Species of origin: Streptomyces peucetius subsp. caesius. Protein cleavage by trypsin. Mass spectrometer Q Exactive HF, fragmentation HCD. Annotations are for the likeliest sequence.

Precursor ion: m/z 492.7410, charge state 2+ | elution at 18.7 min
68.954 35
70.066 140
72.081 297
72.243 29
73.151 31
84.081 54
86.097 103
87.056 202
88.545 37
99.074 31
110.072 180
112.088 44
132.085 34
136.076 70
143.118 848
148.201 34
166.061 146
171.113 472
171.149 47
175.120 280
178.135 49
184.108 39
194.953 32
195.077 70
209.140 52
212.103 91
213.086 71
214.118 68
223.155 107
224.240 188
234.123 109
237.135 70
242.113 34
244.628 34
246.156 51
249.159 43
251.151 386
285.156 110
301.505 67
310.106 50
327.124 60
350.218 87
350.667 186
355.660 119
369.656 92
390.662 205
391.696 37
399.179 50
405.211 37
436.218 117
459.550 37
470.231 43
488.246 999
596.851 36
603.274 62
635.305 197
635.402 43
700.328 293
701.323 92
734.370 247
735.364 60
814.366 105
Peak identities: 175.120 -> y_1 +R | 488.246 -> y_4 +PTD | 244.628 -> y_4++ | 603.274 -> y_5 +D | 700.328 -> y_6 +P | 350.667 -> y_6++ | 814.366 -> y_7 +N | 171.113 -> b_2 +AV | 285.156 -> b_3 +N | 470.231 -> y_4-H2O | 399.179 -> y_7-NH3++ | 143.118 -> a_2 | 184.108 -> NP-CO internal | 212.103 -> NP internal | 213.086 -> PD internal | 214.118 -> VN internal | 70.066 -> Imm-P | 72.081 -> Imm-V | 87.056 -> Imm-N | 112.088 -> Imm-R-NH3
Proposed peptides:
- AVNPDPTDR (prob. 0.99)
Precursor mass error: +0.2 ppm
Share of listed intensity explained: 55%
Cleavages seen: 5 of 8
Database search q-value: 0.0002
Observed mass: 983.467 Da